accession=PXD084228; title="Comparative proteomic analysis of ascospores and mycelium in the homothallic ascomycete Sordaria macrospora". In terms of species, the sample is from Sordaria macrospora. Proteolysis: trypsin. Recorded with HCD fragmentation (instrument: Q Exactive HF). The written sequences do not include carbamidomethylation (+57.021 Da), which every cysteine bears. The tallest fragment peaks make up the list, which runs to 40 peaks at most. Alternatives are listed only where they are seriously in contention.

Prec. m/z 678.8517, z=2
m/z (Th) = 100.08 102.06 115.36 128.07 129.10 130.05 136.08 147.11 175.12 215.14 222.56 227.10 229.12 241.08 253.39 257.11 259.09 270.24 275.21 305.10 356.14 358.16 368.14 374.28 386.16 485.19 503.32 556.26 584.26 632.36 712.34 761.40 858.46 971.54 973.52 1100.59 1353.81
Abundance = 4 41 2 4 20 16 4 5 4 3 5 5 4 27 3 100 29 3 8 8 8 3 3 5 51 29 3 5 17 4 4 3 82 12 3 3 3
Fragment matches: 147.11 y1 +K | 275.21 y2 +K | 374.28 y3 +V | 503.32 y4 +E | 632.36 y5 +E | 761.40 y6 +E | 858.46 y7 +P | 971.54 y8 +L | 1100.59 y9 +E | 128.07 b1 +(fo)-V | 257.11 b2 +E | 386.16 b3 +E | 129.10 y1-H2O | 368.14 b3-H2O | 100.08 a1 | 229.12 a2 | 358.16 a3 | 227.10 internal-PE | 241.08 internal-EE-H2O | 259.09 internal-EE | 356.14 internal-PEE | 485.19 internal-PEEE | 584.26 internal-PEEEV | 102.06 imm(E)
Best match: (fo)-VEELPEEEVKK - probable
Monoisotopic mass: 1355.6820 Da
Precursor mass error: +5.0 ppm
Explained intensity: 88%
Bonds covered: 10 of 10
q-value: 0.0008
From protein: Nascent polypeptide-associated complex subunit alpha (SMACR_01320, A0A8S8ZSP6)
Organism: Sordaria macrospora
Order not fixed by the main ion series: none